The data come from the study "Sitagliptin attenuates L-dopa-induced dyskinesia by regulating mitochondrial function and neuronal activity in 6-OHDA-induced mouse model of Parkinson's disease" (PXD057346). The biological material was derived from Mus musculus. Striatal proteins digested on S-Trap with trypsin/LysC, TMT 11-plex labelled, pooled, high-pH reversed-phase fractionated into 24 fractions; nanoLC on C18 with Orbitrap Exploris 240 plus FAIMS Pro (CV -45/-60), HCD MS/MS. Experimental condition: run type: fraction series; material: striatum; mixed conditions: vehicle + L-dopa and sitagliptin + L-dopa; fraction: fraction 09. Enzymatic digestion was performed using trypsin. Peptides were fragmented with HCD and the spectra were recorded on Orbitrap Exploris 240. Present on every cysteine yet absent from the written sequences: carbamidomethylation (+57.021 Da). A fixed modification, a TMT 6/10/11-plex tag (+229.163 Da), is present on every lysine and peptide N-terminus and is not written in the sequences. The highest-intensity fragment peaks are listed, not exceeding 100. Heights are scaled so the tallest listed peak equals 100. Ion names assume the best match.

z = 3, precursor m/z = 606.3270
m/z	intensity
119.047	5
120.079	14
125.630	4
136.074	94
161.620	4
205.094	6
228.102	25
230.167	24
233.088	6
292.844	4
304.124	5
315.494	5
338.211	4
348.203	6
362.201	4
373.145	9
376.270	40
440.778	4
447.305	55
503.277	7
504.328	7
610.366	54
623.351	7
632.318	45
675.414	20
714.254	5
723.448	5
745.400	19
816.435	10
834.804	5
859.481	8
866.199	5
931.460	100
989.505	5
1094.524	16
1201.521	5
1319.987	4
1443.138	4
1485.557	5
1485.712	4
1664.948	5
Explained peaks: 376.270 [y1]; 447.305 [y2]; 610.366 [y3]; 723.448 [y4]; 503.277 [b2]; 632.318 [b3]; 745.400 [b4]; 816.435 [b5]; 931.460 [b6]; 1094.524 [b7]; 362.201 [a1]; 136.074 [Imm-Y]; 230.167 [tag ion]
Peptide: CLELADYLYAK (prob. 0.99)
Mods: only the fixed ones
Molecular formula: C78[13C]8H135N15[15N]2O23S
Monoisotopic mass: 1815.9847 Da
Matched intensity: 71%
Bonds covered: 9 of 10
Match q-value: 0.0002
Neutral mass: 1815.959 Da